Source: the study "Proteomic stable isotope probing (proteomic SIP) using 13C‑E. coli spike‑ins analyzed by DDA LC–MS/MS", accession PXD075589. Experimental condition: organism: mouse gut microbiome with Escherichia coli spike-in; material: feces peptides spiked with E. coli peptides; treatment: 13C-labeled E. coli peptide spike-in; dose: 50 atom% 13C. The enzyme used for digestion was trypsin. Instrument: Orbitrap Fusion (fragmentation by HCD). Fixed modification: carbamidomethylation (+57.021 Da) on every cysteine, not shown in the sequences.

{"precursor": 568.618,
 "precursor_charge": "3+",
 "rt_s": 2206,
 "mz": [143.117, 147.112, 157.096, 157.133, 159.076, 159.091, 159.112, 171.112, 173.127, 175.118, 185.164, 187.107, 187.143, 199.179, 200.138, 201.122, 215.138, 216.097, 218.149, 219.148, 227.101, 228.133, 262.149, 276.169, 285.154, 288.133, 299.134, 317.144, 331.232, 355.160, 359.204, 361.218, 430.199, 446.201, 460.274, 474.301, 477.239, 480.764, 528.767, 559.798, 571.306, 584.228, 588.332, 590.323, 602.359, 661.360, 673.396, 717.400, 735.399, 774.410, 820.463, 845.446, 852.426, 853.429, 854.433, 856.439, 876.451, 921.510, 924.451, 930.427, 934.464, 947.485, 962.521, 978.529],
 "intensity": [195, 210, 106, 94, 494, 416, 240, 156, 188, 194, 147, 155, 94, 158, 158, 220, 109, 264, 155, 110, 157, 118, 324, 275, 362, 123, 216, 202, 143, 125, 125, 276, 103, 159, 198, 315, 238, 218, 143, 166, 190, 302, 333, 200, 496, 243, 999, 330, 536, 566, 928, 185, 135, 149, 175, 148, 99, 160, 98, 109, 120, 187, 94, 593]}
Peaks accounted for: y1 +K at 147.112 | y2 +A at 218.149 | y3 +L at 331.232 | y4 +E at 460.274 | y5 +Q at 588.332 | y6 +W at 774.410 | y7 +A at 845.446 | b2 +FK at 276.169 | b7^2 at 430.199 | b8 +A at 930.427 | y2-H2O at 200.138 | y2-NH3 at 201.122 | y5-NH3 at 571.306 | internal PEQ at 355.160 | internal PEQND at 584.228 | imm W at 159.091
ID: FKPEQNDAWQELAK
Certainty: 99%
Modified residues: none | Theoretical neutral mass: 1702.8315 Da | Intensity explained: 24% | Bonds covered: 8 of 13 | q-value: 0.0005 | Cleavage: one end was not made by the enzyme | Residues whose order the peaks leave open: F1-K2, P3-D7